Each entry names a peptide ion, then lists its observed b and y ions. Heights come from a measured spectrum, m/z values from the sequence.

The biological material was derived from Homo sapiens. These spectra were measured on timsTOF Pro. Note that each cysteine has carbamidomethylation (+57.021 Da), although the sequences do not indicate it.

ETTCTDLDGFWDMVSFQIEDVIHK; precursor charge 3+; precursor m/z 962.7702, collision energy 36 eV
* 608.322: 43.55 [y10++]
* 740.394: 57.52 [y6+]
* 821.335: 30.64 [b7+]
* 975.975: 39.26 [y16++]
* 1128.605: 100.00 [y9+]

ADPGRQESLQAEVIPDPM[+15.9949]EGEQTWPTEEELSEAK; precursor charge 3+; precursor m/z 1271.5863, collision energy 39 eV
* 577.283: 90.33 [b11++]
* 747.881: 67.72 [b14++]
* 1053.962: 74.17 [y18++]
* 1132.537: 76.37 [y10+]
* 1133.518: 63.43 [b21++]
* 1153.560: 24.73 [b11+]
* 1160.002: 100.00 [y20++]
* 1282.602: 82.81 [b12+]
* 1318.616: 19.36 [y11+]

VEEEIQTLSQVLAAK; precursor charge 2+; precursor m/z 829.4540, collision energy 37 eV
* 218.150: 69.78 [y2+]
* 229.118: 60.50 [b2+]
* 289.187: 80.47 [y3+]
* 358.161: 42.92 [b3+]
* 402.271: 43.90 [y4+]
* 487.203: 100.00 [b4+]
* 501.340: 53.17 [y5+]
* 600.288: 59.03 [b5+]
* 629.398: 9.75 [y6+]
* 716.430: 53.17 [y7+]
* 728.346: 64.40 [b6+]
* 829.394: 44.87 [b7+]
* 829.514: 4.39 [y8+]
* 930.562: 37.55 [y9+]
* 942.478: 22.44 [b8+]
* 1029.510: 29.76 [b9+]
* 1058.620: 85.35 [y10+]
* 1171.704: 22.44 [y11+]
* 1300.747: 22.44 [y12+]

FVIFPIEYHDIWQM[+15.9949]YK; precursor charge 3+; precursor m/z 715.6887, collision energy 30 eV
* 247.144: 40.82 [b2+]
* 360.228: 52.69 [b3+]
* 507.297: 27.81 [b4+]
* 568.763: 100.00 [y8++]
* 585.270: 27.81 [y4+]
* 714.816: 58.01 [y10++]
* 771.349: 26.03 [y5+]
* 771.358: 33.13 [y11++]
* 780.898: 36.08 [b12++]
* 819.885: 76.32 [y12++]
* 884.433: 43.80 [y6+]
* 893.419: 91.11 [y13++]
* 918.445: 66.85 [b14++]
* 949.961: 80.47 [y14++]
* 999.460: 33.13 [y7+]
* 999.495: 91.11 [y15++]
* 999.977: 32.54 [b15++]
* 1136.519: 31.96 [y8+]
* 1299.583: 38.45 [y9+]

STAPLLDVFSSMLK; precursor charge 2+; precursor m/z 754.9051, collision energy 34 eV
* 391.237: 56.79 [y3+]
* 470.261: 68.80 [b5+]
* 478.269: 47.19 [y4+]
* 565.301: 24.80 [y5+]
* 583.345: 61.62 [b6+]
* 698.372: 82.42 [b7+]
* 712.370: 93.60 [y6+]
* 797.440: 74.41 [b8+]
* 811.438: 100.00 [y7+]
* 926.465: 69.58 [y8+]
* 1031.541: 80.81 [b10+]
* 1039.549: 7.20 [y9+]
* 1152.633: 32.01 [y10+]
* 1249.686: 50.39 [y11+]